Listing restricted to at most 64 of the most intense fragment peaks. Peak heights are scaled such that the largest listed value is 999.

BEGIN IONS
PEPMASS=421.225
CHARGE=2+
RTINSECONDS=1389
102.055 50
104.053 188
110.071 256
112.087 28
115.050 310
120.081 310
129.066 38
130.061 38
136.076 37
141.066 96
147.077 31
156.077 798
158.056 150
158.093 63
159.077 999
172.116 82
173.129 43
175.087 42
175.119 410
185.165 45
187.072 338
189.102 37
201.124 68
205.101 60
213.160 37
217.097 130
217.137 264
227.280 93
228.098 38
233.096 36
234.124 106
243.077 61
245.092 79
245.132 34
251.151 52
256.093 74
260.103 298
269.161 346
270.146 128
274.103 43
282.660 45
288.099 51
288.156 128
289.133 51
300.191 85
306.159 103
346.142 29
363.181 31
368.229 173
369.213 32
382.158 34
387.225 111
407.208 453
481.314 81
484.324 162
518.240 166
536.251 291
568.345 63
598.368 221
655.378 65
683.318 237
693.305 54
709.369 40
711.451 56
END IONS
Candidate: DASSIVLH
Estimated confidence: high
Calculated mass: 840.4341 Da
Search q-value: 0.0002
Observed mass: 840.435 Da
Peptide ends: one end was not made by the enzyme
Stretches of unproven order: D1-A2
Assigned peaks: 110.071 [imm(H)], 156.077 [y1], 159.077 [a2], 187.072 [b2], 251.151 [y2-H2O], 256.093 [b3-H2O], 269.161 [y2], 270.146 [internal-SSI-H2O], 274.103 [b3], 288.156 [internal-SSI], 300.191 [internal-SIV], 368.229 [y3], 387.225 [internal-SSIV], 481.314 [y4], 568.345 [y5], 655.378 [y6]

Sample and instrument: The sample was digested using trypsin. Fragmentation by HCD.